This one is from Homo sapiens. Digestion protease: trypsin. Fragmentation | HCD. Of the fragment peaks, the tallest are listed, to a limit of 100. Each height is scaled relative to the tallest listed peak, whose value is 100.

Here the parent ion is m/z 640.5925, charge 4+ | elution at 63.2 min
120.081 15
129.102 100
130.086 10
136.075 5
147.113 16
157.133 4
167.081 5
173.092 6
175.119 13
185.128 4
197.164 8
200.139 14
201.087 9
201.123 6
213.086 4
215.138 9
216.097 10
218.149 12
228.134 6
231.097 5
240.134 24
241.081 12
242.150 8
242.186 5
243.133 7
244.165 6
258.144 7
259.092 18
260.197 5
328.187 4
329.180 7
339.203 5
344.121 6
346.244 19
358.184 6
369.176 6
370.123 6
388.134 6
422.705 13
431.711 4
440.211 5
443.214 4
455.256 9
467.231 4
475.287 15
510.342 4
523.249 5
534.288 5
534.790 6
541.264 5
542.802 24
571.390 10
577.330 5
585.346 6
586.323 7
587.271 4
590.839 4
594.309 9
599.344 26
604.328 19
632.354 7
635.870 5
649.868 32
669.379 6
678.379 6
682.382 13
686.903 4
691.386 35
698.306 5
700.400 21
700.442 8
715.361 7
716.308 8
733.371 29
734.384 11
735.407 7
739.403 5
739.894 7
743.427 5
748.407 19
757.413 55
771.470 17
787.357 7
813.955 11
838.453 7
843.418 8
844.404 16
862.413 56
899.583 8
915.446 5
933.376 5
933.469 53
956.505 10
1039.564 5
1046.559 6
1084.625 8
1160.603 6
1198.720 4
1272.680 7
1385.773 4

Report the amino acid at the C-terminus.
It is lysine (K).

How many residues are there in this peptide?
Length: 22 residues.

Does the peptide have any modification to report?
No reportable modification.

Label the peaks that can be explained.
129.102 y1-H2O | 130.086 y1-NH3 | 147.113 y1 | 157.133 int LA-CO | 173.092 int AE-CO | 185.128 int LA | 200.139 y2-H2O | 201.087 int AE | 201.123 y2-NH3 | 215.138 int LT | 216.097 int TN | 218.149 y2 | 228.134 int NL | 231.097 int EE-CO | 240.134 int EK-H2O | 241.081 int EE-H2O | 242.186 b2 | 243.133 int LE | 258.144 int EK | 259.092 int EE | 329.180 int TNL | 346.244 y3 | 358.184 y6-H2O^2+ | 370.123 int EEE-H2O | 388.134 int EEE | 422.705 y7-H2O^2+ | 431.711 y7^2+ | 443.214 int LAEE | 467.231 y8^2+ | 475.287 y4 | 534.288 b9-NH3^2+ | 534.790 b9-NH3^2+ isotope | 542.802 b9^2+ | 586.323 y5-H2O | 599.344 b10^2+ | 604.328 y5 | 649.868 b11^2+ | 691.386 b12-H2O^2+ | 715.361 y6-H2O | 733.371 y6 | 748.407 b13-H2O^2+ | 757.413 b13^2+ | 813.955 b14^2+ | 844.404 y7-H2O | 862.413 y7 | 915.446 y8-H2O

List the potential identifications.
KLLEERISDLTTNLAEEEEKAK, secure

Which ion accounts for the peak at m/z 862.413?
m/z 862.413 corresponds to y7, i.e. the last 7 residues (EEEEKAK), charge 1+.